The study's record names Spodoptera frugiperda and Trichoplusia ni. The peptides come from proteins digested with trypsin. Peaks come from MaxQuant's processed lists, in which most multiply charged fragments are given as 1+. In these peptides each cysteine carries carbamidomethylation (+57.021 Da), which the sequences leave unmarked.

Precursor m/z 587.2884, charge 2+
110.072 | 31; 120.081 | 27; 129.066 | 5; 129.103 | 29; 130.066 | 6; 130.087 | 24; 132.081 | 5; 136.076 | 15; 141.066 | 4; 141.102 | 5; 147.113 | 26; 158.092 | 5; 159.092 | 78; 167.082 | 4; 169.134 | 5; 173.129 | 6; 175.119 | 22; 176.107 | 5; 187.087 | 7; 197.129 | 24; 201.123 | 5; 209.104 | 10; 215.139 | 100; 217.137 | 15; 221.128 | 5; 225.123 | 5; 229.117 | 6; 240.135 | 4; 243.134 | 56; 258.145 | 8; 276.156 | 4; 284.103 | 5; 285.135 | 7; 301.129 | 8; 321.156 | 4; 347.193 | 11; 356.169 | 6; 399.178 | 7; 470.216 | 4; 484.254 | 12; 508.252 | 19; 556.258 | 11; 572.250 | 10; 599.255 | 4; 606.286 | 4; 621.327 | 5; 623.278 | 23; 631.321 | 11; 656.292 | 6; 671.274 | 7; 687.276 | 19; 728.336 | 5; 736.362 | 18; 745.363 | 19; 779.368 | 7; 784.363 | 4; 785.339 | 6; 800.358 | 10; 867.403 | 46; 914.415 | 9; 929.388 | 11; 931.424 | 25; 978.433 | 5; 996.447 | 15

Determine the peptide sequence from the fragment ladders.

The precursor has m/z 587.2884 and charge 2+, which gives a neutral mass of 1172.562 Da.

In the y series, reading runs from the C-terminus and begins at water plus a proton (19.018):
y1 147.113: +128.095 = K
y2 276.156: +129.043 = E
y3 347.193: +71.037 = A
y4 484.254: +137.061 = H
y5 631.321: +147.067 = F
y6 745.363: +114.042 = N
Whole peptide (MH+) minus the last y ion: 428.21 = an unassigned stretch

Together the steps give <gap 428.21>NFHAEK, with each open stretch written as its mass.

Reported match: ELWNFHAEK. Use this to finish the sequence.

- ELW: calculated 428.206, observed 428.21
Its calculated mass is 1172.561 Da, and the precursor gives 1172.562.

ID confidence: confident
Assignments: 147.113 (y1 +K), 276.156 (y2 +E), 347.193 (y3 +A), 484.254 (y4 +H), 631.321 (y5 +F), 745.363 (y6 +N), 243.134 (b2 +EL), 129.103 (y1-H2O), 130.087 (y1-NH3), 258.145 (y2-H2O), 728.336 (y6-NH3), 914.415 (y7-NH3), 225.123 (b2-H2O), 215.139 (a2), 209.104 (int HA), 285.135 (int FH), 301.129 (int WN), 356.169 (int FHA), 399.178 (int NFH), 470.216 (int NFHA), 110.072 (imm H), 120.081 (imm F), 159.092 (imm W)